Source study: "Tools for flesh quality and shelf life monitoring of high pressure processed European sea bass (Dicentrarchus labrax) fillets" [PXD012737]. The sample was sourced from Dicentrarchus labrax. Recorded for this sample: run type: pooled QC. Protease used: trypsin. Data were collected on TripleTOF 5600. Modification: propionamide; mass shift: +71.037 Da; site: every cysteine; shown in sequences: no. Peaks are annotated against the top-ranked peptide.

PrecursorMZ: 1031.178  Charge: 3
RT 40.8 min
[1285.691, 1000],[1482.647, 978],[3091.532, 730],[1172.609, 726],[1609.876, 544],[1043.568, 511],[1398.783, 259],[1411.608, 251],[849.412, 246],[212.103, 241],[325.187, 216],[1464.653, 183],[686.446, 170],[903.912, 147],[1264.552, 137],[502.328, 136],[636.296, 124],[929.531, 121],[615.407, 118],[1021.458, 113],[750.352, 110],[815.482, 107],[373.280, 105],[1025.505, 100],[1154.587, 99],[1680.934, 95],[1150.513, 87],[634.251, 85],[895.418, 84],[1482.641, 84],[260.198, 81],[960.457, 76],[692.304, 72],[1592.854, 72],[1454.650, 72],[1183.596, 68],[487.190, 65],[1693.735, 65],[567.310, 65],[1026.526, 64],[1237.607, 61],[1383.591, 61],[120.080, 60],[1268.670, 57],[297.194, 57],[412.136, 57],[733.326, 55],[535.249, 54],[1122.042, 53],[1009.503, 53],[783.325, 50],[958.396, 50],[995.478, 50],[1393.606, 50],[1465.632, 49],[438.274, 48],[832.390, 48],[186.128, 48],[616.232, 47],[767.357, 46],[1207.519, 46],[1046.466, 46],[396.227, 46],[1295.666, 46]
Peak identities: 260.198 -> y2 +LK | 373.280 -> y3 +L | 502.328 -> y4 +E | 615.407 -> y5 +L | 686.446 -> y6 +A | 815.482 -> y7 +E | 929.531 -> y8 +N | 1043.568 -> y9 +N | 1172.609 -> y10 +E | 1285.691 -> y11 +L | 1398.783 -> y12 +I | 1609.876 -> y14 +PN | 1680.934 -> y15 +A | 1122.042 -> y21 2+ | 535.249 -> b5 | 636.296 -> b6 +T | 750.352 -> b7 +N | 849.412 -> b8 +V | 1021.458 -> b10 +GD | 1150.513 -> b11 +E | 1207.519 -> b12 +G | 1264.552 -> b13 +G | 1411.608 -> b14 +F | 1482.647 -> b15 +A | 1693.735 -> b17 +PN | 903.912 -> b18 2+ +I | 960.457 -> b19 2+ +L | 1026.526 -> y9-NH3 | 1154.587 -> y10-H2O | 1268.670 -> y11-NH3 | 1592.854 -> y14-NH3 | 733.326 -> b7-NH3 | 832.390 -> b8-NH3 | 1393.606 -> b14-H2O | 1464.653 -> b15-H2O | 1465.632 -> b15-NH3 | 895.418 -> b18-NH3 2+ | 1454.650 -> a15 | 1025.505 -> p-NH3 3+ | 3091.532 -> p | 212.103 -> internal PN | 325.187 -> internal PNI | 567.310 -> internal PNILE | 120.080 -> imm(F)
Call: YGKDATNVGDEGGFAPNILENNEALELLK - very high
Mods: none
Calculated monoisotopic mass: 3090.5146 Da
Explained intensity: 88%
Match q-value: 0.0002
Neutral mass: 3090.512 Da
Order not shown by the fragments: Y1-A5, G9-D10, P16-N17, L28-K29